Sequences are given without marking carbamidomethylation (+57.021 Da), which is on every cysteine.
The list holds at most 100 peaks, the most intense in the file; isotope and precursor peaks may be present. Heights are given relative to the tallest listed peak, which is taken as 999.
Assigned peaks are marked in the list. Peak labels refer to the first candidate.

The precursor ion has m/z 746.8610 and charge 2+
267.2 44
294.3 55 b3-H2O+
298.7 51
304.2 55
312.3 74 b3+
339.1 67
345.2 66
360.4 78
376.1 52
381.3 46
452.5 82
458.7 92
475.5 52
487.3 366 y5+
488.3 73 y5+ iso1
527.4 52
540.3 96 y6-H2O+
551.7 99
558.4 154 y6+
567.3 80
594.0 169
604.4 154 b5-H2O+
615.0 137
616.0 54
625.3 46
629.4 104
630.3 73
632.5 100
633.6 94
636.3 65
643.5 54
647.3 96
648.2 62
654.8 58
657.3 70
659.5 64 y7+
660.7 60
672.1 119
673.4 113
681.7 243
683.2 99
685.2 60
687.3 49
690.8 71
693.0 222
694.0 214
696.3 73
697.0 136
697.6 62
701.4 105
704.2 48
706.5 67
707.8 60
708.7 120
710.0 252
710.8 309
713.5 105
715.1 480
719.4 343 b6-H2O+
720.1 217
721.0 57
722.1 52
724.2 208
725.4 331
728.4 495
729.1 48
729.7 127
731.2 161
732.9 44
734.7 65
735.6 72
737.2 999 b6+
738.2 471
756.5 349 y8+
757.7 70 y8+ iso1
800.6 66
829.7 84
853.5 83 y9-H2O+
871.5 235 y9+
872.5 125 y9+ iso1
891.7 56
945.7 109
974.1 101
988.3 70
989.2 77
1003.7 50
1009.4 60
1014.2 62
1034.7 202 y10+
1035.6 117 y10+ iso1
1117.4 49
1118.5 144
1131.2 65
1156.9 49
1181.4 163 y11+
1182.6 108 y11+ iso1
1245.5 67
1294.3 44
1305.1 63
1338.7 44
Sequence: TPLM[Oxidation]YDPTAPAGSR
Match confidence: 99%
Lower-ranked matches: none close
PTMs: oxidation on M4
Calculated mass: 1491.7028 Da
Mass error: +3.1 ppm
Backbone bonds with an ion: 7 of 13
Protein match: Glyoxal oxidase (M408DRAFT_247392, A0A0C2X3N1)
Protein's organism: Serendipita vermifera

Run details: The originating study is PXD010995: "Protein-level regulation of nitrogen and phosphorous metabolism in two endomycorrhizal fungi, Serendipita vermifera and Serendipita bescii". Sample source (organism): Serendipita vermifera MAFF 305830. Sample conditions: method: 2D LC-MS/MS, LTQ Orbitrap. For digestion, trypsin was used. MS2 resolution: low (0.5 m/z tolerance).